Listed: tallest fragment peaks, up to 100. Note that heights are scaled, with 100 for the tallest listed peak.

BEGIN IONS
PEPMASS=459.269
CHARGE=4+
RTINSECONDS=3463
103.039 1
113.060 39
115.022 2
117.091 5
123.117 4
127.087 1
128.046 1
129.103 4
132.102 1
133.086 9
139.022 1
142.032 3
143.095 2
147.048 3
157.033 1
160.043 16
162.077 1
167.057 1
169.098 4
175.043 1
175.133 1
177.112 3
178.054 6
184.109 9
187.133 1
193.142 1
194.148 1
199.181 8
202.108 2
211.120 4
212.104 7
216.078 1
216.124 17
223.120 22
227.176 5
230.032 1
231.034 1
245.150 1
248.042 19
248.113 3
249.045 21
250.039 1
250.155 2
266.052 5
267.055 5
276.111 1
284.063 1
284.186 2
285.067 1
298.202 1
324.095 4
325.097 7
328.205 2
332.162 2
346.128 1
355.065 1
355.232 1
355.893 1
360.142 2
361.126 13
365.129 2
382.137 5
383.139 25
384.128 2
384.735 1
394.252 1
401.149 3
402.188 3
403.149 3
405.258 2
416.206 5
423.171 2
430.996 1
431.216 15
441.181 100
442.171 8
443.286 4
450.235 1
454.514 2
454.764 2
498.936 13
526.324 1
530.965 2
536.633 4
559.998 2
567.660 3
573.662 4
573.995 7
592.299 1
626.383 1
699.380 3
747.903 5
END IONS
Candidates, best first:
1) LLLPGELAKHAVSEGTKA (prob. 90%)
Calculated monoisotopic mass: 1833.0360 Da | Explained intensity: 8% | Bond coverage: 6 of 17 | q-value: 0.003 | Observed mass: 1833.047 Da | Stretches of unproven order: G5-K9, H10-V12, S13-A18
Identified fragments:
y15 3+	498.936
a2	199.181
y15 2+	747.903
b2	227.176
y16 3+	536.633
y14 2+	699.380
parent-H2O 4+	454.764
y6	592.299
y17 4+	430.996
y9 2+	450.235

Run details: The sample was sourced from Homo sapiens. Sample details: genotype: wild type. These are peptides measured without any protease digest. Instrument of acquisition: Orbitrap Exploris 480.